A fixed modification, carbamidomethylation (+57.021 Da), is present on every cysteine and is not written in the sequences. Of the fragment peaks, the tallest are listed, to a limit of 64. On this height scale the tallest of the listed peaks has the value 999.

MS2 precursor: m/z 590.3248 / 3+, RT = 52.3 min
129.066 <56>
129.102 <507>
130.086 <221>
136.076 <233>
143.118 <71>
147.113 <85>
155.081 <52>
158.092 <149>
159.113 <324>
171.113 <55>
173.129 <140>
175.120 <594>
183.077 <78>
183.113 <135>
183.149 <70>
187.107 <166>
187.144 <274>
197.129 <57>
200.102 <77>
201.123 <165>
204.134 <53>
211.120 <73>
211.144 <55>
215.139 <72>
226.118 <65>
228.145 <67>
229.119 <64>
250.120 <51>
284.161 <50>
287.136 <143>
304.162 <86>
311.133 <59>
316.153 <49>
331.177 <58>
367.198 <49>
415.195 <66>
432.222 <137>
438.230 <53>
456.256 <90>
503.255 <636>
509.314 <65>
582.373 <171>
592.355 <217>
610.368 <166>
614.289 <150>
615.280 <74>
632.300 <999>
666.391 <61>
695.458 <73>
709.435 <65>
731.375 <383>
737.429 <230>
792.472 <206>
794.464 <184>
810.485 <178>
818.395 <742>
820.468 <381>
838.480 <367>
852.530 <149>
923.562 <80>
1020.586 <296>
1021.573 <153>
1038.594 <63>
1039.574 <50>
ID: LDARPIATLSVEAQER [99%]
Calculated monoisotopic mass: 1767.9479 Da | Precursor mass error: +2.6 ppm | Matched intensity: 68% | Cleavages seen: 12 of 15 | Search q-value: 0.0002 | Order not shown by the fragments: L1-D2, A3-R4, P5-I6
Assignments: 158.092 y(1)-NH3; 159.113 SV-CO internal; 175.120 y(1); 183.149 PI-CO internal; 187.107 SV internal; 187.144 TL-CO internal; 197.129 TL-H2O internal; 200.102 AQ internal; 201.123 a(2); 211.144 PI internal; 215.139 TL internal; 228.145 AR internal; 229.119 b(2); 287.136 y(2)-NH3; 304.162 y(2); 316.153 SVE internal; 415.195 y(3)-NH3; 432.222 y(3); 456.256 b(4); 503.255 y(4); 614.289 y(5)-H2O; 615.280 y(5)-NH3; 632.300 y(5); 666.391 b(6); 709.435 a(7); 731.375 y(6); 737.429 b(7); 810.485 a(8); 818.395 y(7); 820.468 b(8)-H2O; 838.480 b(8); 1020.586 b(10)-H2O; 1021.573 b(10)-NH3; 1038.594 b(10)

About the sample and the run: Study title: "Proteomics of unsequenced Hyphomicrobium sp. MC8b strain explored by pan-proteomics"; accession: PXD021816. The specimen is from Hyphomicrobium sp. MC8b. Protease for the digest: trypsin. Spectrometer: Q Exactive HF.